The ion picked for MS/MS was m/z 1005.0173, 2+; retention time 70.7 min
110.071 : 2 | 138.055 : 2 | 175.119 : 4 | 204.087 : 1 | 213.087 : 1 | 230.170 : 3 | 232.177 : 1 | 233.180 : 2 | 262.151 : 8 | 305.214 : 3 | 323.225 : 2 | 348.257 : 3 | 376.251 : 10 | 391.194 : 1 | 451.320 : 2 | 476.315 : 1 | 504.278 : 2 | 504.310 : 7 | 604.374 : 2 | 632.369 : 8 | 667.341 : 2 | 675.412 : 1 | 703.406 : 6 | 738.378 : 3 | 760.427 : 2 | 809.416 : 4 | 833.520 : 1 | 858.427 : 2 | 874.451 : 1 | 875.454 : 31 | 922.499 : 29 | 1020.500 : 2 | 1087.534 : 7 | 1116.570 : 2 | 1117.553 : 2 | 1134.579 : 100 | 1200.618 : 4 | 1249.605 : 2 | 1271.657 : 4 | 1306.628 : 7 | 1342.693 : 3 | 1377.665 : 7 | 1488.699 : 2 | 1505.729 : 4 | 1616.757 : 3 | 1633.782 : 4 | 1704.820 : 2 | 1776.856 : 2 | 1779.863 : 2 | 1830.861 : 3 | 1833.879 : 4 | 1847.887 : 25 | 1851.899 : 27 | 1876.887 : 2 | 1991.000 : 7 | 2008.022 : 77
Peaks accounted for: 175.119 -> y1 +R, 262.151 -> y2 +S, 391.194 -> y3 +E, 504.278 -> y4 +L, 667.341 -> y5 +Y, 738.378 -> y6 +A, 809.416 -> y7 +A, 922.499 -> y8 +L, 1134.579 -> y10 +PD, 1249.605 -> y11 +D, 1306.628 -> y12 +G, 1377.665 -> y13 +A, 1633.782 -> y15 +QQ, 376.251 -> b1 +[TMTpro]-A, 504.310 -> b2 +Q, 632.369 -> b3 +Q, 703.406 -> b4 +A, 760.427 -> b5 +G, 875.454 -> b6 +D, 1087.534 -> b8 +PD, 1200.618 -> b9 +L, 1271.657 -> b10 +A, 1342.693 -> b11 +A, 1020.500 -> y9-NH3, 1116.570 -> y10-H2O, 1117.553 -> y10-NH3, 1488.699 -> y14-NH3, 1616.757 -> y15-NH3, 858.427 -> b6-NH3, 348.257 -> a1, 476.315 -> a2, 604.374 -> a3, 675.412 -> a4, 213.087 -> internal DP, 305.214 -> cleaved tag
ID: [TMTpro]-AQQAGDPDLAAYLESR
Chance of being right: 99%
Could also be: none close
Mods: a TMTpro tag on the N-terminus | Monoisotopic mass: 2008.0186 Da | Explained intensity: 62% | Cleavages seen: 14 of 15 | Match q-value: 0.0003 | Stretches of unproven order: P7-D8

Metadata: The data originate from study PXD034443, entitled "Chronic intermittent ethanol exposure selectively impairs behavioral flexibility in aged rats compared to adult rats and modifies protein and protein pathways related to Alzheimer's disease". The sample was obtained from Rattus norvegicus. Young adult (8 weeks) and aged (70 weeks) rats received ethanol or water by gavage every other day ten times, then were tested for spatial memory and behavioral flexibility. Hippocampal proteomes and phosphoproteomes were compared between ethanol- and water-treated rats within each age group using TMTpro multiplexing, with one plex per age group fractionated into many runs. Proteins were proteolysed with trypsin. Run on Q Exactive HF.